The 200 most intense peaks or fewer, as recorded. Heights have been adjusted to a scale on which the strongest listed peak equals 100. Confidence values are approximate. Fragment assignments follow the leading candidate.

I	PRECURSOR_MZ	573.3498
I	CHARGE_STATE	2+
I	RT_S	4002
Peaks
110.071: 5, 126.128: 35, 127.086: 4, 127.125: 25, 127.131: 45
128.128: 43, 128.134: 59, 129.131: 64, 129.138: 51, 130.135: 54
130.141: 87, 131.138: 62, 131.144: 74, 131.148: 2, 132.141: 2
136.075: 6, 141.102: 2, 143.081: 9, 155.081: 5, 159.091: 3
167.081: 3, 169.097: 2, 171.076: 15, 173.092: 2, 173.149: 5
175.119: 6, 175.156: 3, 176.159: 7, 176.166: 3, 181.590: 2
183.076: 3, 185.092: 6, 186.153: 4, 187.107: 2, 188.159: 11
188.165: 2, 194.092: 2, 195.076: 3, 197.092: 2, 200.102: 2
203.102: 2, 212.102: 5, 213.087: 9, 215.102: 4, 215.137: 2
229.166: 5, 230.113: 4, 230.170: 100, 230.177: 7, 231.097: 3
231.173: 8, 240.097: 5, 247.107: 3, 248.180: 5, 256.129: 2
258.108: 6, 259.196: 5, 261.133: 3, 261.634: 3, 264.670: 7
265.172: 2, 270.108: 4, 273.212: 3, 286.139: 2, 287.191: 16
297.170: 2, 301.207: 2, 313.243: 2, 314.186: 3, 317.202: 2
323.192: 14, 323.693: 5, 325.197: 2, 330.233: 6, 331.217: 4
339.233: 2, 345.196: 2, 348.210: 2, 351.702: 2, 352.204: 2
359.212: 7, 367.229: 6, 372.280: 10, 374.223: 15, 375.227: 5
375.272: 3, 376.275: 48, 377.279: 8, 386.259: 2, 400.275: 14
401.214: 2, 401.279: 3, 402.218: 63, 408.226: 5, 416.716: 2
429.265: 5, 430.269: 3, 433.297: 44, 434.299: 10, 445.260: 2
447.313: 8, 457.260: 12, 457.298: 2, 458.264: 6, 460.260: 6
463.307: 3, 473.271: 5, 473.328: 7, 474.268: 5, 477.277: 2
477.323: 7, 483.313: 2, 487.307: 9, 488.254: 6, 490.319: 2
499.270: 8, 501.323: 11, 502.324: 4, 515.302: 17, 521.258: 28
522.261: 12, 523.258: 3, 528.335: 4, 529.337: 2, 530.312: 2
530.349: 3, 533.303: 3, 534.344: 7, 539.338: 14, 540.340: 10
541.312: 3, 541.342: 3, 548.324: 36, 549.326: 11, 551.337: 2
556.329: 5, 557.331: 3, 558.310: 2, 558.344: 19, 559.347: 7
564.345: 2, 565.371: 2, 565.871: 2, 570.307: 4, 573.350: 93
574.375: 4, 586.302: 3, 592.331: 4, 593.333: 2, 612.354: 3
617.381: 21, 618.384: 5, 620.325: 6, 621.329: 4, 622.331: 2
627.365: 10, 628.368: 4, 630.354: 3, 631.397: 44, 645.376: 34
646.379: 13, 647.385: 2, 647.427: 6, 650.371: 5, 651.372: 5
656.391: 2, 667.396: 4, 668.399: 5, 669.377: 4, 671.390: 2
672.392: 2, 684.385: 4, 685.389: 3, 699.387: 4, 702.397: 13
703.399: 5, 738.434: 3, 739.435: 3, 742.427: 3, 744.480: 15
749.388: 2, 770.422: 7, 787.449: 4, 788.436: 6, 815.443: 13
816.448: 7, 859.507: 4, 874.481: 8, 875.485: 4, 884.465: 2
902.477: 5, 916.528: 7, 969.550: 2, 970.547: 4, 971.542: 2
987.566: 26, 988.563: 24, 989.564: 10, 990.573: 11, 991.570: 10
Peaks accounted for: 376.275 [y1] | 477.323 [y2] | 534.344 [y3] | 631.397 [y4] | 744.480 [y5] | 859.507 [y6] | 287.191 [b1] | 402.218 [b2] | 515.302 [b3] | 612.354 [b4] | 669.377 [b5] | 770.422 [b6] | 259.196 [a1] | 374.223 [a2] | 487.307 [a3] | 742.427 [a6] | 564.345 [prec-18^2] | 573.350 [prec^2] | 256.129 [internal PGT] | 230.170 [intact tag] | 126.128 [reporter] | 127.125 [reporter] | 127.131 [reporter] | 128.128 [reporter] | 128.134 [reporter] | 129.131 [reporter] | 129.138 [reporter] | 130.135 [reporter] | 130.141 [reporter] | 131.138 [reporter] | 131.144 [reporter] | 131.148 [reporter] | 132.141 [reporter M+1] | 231.173 [intact tag M+1] | 375.227 [a2 M+1] | 377.279 [y1 M+1]
Sequences that fit: {"(+229.16)-GDLPGTK(+229.16)": "99%"}
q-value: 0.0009 | Observed mass: 1144.685 Da | Residues whose order the peaks leave open: none
Probable co-eluting peptide: (+229.16)-SGM(+15.99)VQTEAQYK(+229.16), charge 3, m/z 572.64; its peaks: 521.258 [b3] | 539.338 [y2] | 620.325 [b4] | 667.396 [y3] | 738.434 [y4]

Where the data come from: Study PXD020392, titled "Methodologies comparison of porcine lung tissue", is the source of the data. Sample: Sus scrofa domesticus. The sample: material: lung tissue; tmt mix: control and hydrogen sulfide inhalation lung samples; fraction: fraction 4. The digest was prepared with trypsin. Measured on Orbitrap Fusion Lumos (HCD).